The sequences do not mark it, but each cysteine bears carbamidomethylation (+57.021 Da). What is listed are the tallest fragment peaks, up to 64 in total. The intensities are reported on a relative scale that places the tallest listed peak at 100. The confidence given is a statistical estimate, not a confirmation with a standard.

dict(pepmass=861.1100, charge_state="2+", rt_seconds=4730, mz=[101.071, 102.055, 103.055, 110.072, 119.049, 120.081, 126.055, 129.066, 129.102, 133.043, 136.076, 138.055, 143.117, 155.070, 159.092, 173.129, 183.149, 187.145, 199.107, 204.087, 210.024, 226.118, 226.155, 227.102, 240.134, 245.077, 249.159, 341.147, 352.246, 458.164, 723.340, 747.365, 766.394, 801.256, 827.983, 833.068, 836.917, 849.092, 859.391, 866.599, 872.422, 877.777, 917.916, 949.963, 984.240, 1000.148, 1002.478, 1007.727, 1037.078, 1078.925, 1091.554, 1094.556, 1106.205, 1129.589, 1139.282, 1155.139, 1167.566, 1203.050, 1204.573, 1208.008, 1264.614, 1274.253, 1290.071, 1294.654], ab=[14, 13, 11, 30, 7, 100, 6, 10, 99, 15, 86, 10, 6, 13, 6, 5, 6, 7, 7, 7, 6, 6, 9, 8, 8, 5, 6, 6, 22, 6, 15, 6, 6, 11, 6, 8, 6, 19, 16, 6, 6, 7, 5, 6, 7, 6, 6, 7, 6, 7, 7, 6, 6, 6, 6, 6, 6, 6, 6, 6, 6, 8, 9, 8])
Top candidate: KPIKVKKRRRKRK, 60%; another sequence or form, 40%
Neutral mass: 1720.205 Da
What each peak is: [(129.102, "y1-18"), (226.155, "b2")]

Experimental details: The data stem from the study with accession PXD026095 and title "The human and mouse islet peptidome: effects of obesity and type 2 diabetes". Species listed for the study: Homo sapiens and Mus musculus. A protease was not used on the sample before the peptides were measured. Instrument: Q Exactive (fragmentation by HCD).